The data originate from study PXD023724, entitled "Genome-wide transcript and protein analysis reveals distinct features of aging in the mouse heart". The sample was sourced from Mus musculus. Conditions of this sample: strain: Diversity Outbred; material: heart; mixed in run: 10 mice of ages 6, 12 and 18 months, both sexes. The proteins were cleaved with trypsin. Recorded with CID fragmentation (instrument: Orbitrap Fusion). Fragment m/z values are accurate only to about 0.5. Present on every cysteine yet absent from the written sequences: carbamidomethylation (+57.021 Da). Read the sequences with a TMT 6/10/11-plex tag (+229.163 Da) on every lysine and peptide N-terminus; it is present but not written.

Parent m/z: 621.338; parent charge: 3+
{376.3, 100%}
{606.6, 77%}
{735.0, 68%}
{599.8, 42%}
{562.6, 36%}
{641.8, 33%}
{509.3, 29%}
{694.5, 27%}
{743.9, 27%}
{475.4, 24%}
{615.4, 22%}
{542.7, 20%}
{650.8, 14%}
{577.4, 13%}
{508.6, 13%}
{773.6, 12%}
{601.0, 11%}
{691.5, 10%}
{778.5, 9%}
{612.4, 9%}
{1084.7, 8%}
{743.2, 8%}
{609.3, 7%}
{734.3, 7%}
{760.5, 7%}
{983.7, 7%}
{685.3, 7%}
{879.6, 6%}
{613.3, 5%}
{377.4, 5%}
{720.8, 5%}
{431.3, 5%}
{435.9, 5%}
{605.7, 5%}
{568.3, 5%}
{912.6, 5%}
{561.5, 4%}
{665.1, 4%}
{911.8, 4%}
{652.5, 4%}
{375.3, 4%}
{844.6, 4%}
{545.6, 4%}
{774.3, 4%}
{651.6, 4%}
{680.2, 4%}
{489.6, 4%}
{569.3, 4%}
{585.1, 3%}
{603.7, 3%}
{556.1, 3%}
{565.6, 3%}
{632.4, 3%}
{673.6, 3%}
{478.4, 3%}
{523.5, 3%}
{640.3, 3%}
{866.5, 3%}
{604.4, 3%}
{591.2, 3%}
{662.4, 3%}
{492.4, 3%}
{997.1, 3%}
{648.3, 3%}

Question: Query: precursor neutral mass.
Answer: Applying (m/z − 1.00728) × 3 yields 1860.992 Da.

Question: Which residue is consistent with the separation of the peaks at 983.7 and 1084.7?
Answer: Taking the difference yields 101.0, in agreement with threonine (T), residue mass 101.0.

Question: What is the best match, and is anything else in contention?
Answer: WDQNPLTSESVK [0.99]

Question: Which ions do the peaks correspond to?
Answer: [(376.3, "y1"), (377.4, "y1 isotope"), (475.4, "y2"), (542.7, "b7++"), (562.6, "y3"), (577.4, "b8-H2O++"), (615.4, "precursor-H2O+++"), (641.8, "b9-H2O++"), (650.8, "b9++"), (691.5, "y4"), (694.5, "b10++"), (735.0, "b11-H2O++"), (743.9, "b11++"), (760.5, "y5-H2O"), (773.6, "b4"), (778.5, "y5"), (879.6, "y6"), (983.7, "b6"), (1084.7, "b7")]

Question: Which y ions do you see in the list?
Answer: y1, y2, y3, y4, y5 and y6.

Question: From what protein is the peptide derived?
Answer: Phosphopentomutase (Pgm2, Q7TSV4), residues 33 to 44.

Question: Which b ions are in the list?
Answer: b4, b6, b7, b9, b10 and b11.